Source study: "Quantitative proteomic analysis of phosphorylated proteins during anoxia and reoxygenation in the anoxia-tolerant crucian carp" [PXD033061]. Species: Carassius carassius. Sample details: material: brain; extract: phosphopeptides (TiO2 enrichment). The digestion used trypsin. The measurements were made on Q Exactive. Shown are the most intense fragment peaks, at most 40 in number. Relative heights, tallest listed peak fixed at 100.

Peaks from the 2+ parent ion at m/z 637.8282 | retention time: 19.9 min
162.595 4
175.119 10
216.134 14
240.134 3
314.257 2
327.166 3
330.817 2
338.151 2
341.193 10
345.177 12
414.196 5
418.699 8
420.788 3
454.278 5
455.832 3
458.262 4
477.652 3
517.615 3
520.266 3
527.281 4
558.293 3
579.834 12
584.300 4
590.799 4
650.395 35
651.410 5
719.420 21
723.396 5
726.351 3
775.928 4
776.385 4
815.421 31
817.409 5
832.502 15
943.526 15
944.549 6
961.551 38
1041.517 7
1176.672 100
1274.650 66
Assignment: SKELS[Phospho]PVIGHK
Conf.: near certain
Could also be: none
Mods: phosphorylation on S5; Chemical formula: C53H92N15O19P; Bonds covered: 6 of 10; Source protein: Rho GTPase-activating protein 44 (LOC113067704, A0A6P6MHJ9); Protein positions: 758-768
Ions assigned:
162.595 4 unassigned
175.119 10 unassigned
216.134 14 b2
240.134 3 unassigned
314.257 2 unassigned
327.166 3 b3-H2O
330.817 2 unassigned
338.151 2 unassigned
341.193 10 y3
345.177 12 b3
414.196 5 unassigned
418.699 8 unassigned
420.788 3 unassigned
454.278 5 y4
455.832 3 unassigned
458.262 4 b4
477.652 3 unassigned
517.615 3 unassigned
520.266 3 unassigned
527.281 4 b5-H3PO4
558.293 3 unassigned
579.834 12 unassigned
584.300 4 unassigned
590.799 4 unassigned
650.395 35 y6
651.410 5 unassigned
719.420 21 y7-H3PO4
723.396 5 unassigned
726.351 3 unassigned
775.928 4 unassigned
776.385 4 unassigned
815.421 31 unassigned
817.409 5 unassigned
832.502 15 y8-H3PO4
943.526 15 unassigned
944.549 6 unassigned
961.551 38 y9-H3PO4
1041.517 7 y9-H2O
1176.672 100 unassigned
1274.650 66 precursor